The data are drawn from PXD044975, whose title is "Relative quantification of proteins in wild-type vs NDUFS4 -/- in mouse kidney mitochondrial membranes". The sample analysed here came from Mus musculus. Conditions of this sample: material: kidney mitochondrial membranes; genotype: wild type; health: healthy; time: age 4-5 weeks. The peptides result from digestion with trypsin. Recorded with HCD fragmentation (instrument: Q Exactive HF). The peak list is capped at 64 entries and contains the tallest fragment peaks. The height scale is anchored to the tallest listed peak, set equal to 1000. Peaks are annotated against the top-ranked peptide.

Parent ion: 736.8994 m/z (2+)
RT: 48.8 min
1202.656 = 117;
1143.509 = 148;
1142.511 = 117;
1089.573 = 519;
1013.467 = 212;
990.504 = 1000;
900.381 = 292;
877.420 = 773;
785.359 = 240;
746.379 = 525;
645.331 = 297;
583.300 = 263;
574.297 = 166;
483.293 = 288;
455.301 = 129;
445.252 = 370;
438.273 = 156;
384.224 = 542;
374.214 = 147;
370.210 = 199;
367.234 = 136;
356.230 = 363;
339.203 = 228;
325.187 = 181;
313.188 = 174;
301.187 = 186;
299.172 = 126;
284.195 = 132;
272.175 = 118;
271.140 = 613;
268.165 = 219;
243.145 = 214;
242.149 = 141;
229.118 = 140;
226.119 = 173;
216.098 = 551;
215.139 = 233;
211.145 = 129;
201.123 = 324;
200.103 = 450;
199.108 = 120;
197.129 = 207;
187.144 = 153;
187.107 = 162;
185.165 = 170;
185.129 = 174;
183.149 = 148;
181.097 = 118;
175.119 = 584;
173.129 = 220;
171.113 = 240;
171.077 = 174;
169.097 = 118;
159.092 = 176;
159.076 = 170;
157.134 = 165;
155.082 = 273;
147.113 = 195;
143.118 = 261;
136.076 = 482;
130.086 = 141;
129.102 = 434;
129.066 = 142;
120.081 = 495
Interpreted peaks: 129.066 b2; 175.119 y1; 200.103 b3; 243.145 a4; 271.140 b4; 284.195 internal ALV; 356.230 a5; 374.214 y3; 384.224 b5; 445.252 y4; 455.301 a6; 483.293 b6; 574.297 y5; 645.331 y6; 746.379 y7; 877.420 y8; 990.504 y9; 1089.573 y10; 1202.656 y11
Top candidate: GAAALVLMTAEAAQR, very strong, 99%
Formula: C62H109N19O20S
Precursor error: +1.7 ppm
Intensity explained: 44%
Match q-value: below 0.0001
Protein match: Acetyl-CoA acetyltransferase, mitochondrial (Acat1, Q8QZT1)
Species: Mus musculus
Precursor neutral mass: 1471.784 Da
Order taken from the database: G1-A2, A13-Q14